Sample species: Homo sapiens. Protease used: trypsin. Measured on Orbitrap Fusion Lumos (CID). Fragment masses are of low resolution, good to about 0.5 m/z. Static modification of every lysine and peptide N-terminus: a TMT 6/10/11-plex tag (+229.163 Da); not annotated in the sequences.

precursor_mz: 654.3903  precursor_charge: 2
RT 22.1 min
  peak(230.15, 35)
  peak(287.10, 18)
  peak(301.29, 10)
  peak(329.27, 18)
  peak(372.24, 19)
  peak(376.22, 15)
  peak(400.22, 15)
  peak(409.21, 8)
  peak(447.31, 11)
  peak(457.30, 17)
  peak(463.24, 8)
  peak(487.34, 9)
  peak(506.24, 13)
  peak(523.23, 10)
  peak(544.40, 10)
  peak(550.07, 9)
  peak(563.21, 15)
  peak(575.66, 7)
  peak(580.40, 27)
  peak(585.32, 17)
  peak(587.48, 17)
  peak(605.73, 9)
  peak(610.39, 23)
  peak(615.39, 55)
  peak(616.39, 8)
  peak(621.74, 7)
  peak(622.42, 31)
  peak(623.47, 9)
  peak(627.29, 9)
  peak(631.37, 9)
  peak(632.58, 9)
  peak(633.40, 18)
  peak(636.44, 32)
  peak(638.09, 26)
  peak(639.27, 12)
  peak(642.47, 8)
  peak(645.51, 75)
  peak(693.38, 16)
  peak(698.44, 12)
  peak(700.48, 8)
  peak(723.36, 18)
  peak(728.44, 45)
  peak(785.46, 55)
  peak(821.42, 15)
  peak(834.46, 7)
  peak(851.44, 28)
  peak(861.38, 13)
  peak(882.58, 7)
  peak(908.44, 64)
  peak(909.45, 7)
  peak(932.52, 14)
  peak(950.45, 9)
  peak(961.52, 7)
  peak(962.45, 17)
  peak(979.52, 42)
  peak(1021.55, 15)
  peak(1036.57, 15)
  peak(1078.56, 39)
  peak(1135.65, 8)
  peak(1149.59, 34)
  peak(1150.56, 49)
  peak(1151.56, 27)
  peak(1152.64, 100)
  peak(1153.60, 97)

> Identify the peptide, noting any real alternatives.
GISGAIGPPGPR
Est. probability: 0.99

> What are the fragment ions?
329.27	y3
523.23	y5
580.40	y6
693.38	y7
821.42	y9
908.44	y10
1021.55	y11
287.10	b1
400.22	b2
487.34	b3
544.40	b4
615.39	b5
728.44	b6
785.46	b7
882.58	b8
979.52	b9
1036.57	b10
409.21	y4-NH3
506.24	y5-NH3
961.52	b9-H2O
372.24	a2
700.48	a6
645.51	p-H2O++
616.39	b5 iso1
909.45	y10 iso1

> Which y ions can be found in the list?
y3, y5, y6, y7, y9, y10 and y11.